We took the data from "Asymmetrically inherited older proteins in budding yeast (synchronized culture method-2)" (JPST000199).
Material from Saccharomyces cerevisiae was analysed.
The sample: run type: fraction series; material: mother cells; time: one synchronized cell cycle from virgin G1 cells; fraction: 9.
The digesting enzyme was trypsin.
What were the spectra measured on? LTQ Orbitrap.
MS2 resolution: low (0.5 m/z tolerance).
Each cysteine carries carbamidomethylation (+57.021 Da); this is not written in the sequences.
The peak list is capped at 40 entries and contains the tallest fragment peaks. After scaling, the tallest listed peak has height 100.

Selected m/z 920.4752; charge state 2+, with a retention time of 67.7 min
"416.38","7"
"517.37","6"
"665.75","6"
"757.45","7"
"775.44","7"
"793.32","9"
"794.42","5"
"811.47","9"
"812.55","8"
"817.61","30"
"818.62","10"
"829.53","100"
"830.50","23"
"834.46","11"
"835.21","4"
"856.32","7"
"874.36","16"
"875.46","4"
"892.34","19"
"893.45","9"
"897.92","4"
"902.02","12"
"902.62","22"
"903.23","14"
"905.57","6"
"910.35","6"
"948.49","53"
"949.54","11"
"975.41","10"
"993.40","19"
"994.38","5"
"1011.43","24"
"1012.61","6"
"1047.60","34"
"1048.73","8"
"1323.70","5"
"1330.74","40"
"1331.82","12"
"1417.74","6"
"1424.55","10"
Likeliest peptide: TAYSSPSVVLPSQTPDGK(+6.02), probable, 90%
Modifications: a heavy SILAC label on K18; Molecular formula: C74[13C]6H128N20O29; Precursor mass error: +0.1 ppm; Intensity explained: 41%; Backbone bonds with an ion: 5 of 17; Taxon: Saccharomyces cerevisiae; Precursor neutral mass: 1838.936 Da
Fragment ions: {"665.75": "y13^2", "775.44": "b8-18", "793.32": "b8", "794.42": "b8 iso1", "834.46": "y16^2", "874.36": "b9-18", "875.46": "b9-18 iso1", "892.34": "b9", "893.45": "b9 iso1", "948.49": "y9", "949.54": "y9 iso1", "1047.60": "y10", "1048.73": "y10 iso1", "1330.74": "y13", "1331.82": "y13 iso1", "1417.74": "y14"}